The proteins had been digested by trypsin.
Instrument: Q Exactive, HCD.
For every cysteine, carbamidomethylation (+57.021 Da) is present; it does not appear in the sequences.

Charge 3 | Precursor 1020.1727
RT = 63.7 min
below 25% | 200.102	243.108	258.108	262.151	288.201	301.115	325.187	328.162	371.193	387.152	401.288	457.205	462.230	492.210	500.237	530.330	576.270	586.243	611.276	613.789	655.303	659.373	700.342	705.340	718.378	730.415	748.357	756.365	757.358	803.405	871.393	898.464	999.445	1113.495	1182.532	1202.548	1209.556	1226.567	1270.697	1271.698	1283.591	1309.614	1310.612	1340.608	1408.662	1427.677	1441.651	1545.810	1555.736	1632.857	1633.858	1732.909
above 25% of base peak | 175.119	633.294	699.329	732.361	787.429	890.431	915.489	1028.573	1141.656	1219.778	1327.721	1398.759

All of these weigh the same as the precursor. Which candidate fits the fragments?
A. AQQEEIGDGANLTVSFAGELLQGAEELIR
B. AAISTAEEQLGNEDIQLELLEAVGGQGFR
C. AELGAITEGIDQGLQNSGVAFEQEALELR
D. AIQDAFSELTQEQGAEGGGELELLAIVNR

Choose A, AQQEEIGDGANLTVSFAGELLQGAEELIR.

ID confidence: 90%
Assigned peaks: y1 175.12; b2 200.10; internal-GAN 243.11; internal-QE 258.11; y2 288.20; internal-GDGA 301.12; b3 328.16; internal-AGEL 371.19; internal-QEE 387.15; y3 401.29; b4 457.21; internal-QEEI 500.24; y4 530.33; b5 586.24; y5 659.37; b6 699.33; y6 730.42; y7 787.43; y8-NH3 898.46; y8 915.49; b10 999.45; y9 1028.57; b11 1113.50; y10 1141.66; b12 1226.57; y11 1270.70; y11 isotope 1271.70; b13-H2O 1309.61; b13-H2O isotope 1310.61; y12 1327.72; y13 1398.76; b14-H2O 1408.66; y14 1545.81; y15 1632.86; y15 isotope 1633.86